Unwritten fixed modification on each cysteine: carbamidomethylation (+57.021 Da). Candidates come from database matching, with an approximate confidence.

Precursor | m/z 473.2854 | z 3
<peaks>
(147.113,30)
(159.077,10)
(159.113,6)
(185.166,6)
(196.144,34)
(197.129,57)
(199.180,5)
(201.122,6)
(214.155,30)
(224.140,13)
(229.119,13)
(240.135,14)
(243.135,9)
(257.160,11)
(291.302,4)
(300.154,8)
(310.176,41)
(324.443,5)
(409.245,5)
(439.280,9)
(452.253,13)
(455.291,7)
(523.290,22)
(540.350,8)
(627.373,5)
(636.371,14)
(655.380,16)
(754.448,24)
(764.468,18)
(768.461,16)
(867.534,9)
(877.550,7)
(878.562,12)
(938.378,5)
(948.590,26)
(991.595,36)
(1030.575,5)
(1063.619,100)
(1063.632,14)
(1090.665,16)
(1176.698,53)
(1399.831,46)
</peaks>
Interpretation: QIIDAINK(+14.02)VVYK [0.85]
Modified residues: methylation on K8; Share of listed intensity explained: 60%; Organism: Homo sapiens; Observed mass: 1416.834 Da; Residues the ladder does not order: Q1-I2, N7-V9
Annotation: {"y1": 147.113, "int. ID-CO": 201.122, "a2": 214.155, "b2-H2O": 224.140, "int. ID": 229.119, "int. NK(+14.02)": 257.160, "int. IDA": 300.154, "y2": 310.176, "y3": 409.245, "y7++": 439.280, "b4-H2O": 452.253, "b5-H2O": 523.290, "b11++": 636.371, "y6": 764.468, "y7": 877.550, "y8": 948.590, "b9-H2O": 991.595, "y9": 1063.619, "b10-H2O": 1090.665, "y10": 1176.698}

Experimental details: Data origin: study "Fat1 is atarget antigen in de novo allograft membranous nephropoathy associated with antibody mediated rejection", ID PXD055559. In terms of species, the sample is from Homo sapiens. Enzyme used for proteolysis: trypsin. Acquired on Q Exactive.